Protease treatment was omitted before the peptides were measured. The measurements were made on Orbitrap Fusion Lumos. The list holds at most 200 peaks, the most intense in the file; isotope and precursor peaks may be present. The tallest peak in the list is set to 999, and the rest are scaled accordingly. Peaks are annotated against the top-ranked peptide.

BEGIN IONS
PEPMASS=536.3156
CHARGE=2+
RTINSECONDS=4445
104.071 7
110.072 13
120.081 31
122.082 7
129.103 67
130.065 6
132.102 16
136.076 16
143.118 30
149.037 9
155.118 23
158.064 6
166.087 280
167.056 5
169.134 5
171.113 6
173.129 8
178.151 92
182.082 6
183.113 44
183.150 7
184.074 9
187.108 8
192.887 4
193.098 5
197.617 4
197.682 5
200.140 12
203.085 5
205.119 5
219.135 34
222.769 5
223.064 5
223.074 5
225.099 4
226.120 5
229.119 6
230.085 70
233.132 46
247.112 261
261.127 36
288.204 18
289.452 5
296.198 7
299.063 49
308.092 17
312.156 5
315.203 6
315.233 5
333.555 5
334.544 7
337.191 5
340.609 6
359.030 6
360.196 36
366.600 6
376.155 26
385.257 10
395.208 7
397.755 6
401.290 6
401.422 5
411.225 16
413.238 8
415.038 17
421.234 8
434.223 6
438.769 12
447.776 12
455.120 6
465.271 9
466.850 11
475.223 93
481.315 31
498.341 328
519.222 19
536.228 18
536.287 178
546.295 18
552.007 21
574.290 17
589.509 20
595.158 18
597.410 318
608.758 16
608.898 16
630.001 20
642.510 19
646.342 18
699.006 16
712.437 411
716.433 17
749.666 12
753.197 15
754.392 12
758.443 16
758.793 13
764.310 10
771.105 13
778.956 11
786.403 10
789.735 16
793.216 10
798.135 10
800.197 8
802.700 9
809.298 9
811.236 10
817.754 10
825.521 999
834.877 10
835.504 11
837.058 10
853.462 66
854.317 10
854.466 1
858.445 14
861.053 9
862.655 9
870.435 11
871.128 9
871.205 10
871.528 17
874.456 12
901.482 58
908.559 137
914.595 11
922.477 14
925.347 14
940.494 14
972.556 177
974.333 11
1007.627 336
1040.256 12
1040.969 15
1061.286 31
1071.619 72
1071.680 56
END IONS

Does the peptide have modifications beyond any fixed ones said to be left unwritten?
Yes (oxidation on M2).

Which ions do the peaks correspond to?
132.102 is y1+ +L, 288.204 is y2+ +R, 401.290 is y3+ +I, 498.341 is y4+ +P, 597.410 is y5+ +V, 712.437 is y6+ +D, 825.521 is y7+ +L, 972.556 is y8+ +M[+15.9949], 247.112 is b2+ +VM[+15.9949], 360.196 is b3+ +L, 475.223 is b4+ +D, 574.290 is b5+ +V, 481.315 is y4-NH3+, 908.559 is y8-CH4SO+, 183.113 is b2-CH4SO+, 296.198 is b3-CH4SO+, 411.225 is b4-CH4SO+, 546.295 is a5+, 1071.619 is p+, 229.119 is internal LD, 233.132 is internal M[+15.9949]L-CO, 261.127 is internal M[+15.9949]L, 312.156 is internal DVP, 376.155 is internal M[+15.9949]LD

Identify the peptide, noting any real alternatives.
VM[+15.9949]LDVPIRL
Confidence in the match: 99%
Next best: none close

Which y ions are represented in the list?
y1, y2, y3, y4, y5, y6, y7 and y8.

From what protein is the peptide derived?
Ras GTPase-activating protein nGAP (RASAL2, Q9UJF2), residues 725 to 733.

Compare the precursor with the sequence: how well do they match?
The theoretical value, m/z 536.3152, yields a relative error of +0.8 ppm.